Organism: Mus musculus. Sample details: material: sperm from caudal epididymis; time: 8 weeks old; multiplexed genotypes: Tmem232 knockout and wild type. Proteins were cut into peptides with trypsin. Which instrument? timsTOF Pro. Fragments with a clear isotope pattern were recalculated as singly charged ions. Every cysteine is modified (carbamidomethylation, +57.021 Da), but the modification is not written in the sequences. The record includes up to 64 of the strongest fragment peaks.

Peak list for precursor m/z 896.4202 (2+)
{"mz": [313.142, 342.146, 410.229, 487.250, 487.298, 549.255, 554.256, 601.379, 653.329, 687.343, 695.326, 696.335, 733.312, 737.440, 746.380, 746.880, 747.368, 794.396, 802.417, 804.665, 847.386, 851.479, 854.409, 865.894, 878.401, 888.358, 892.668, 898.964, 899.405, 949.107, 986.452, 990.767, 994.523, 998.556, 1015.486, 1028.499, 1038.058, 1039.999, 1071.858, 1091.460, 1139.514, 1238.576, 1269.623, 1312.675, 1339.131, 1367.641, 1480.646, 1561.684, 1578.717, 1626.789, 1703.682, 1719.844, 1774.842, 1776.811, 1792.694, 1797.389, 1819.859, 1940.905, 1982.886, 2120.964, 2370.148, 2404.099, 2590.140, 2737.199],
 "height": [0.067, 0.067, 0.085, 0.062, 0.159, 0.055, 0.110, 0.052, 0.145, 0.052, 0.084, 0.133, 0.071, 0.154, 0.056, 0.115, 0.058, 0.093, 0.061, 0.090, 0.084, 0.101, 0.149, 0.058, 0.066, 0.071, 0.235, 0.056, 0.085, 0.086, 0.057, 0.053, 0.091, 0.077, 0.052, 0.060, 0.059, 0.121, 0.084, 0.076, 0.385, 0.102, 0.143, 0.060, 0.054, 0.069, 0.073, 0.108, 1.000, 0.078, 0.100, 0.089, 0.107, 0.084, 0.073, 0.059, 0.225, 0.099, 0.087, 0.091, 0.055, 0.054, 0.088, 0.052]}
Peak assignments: 695.326: y5, 794.396: y6 +V, 1139.514: y9 +ETD, 1238.576: y10 +V, 1578.717: y13 +PDQ, 554.256: b5, 653.329: b6 +V, 1561.684: y13-NH3
Proposed peptide: VNPDQVETDVGNYWR
Probability correct: 0.90
Next best: none found
PTMs: none | Elemental formula: C78H114N22O27 | Calculated mass: 1790.8224 Da | Mass error: +1.9 ppm | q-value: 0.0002 | Source protein: Dynein axonemal heavy chain 7 (Dnah7c, A0A087WR13) | Observed mass: 1790.826 Da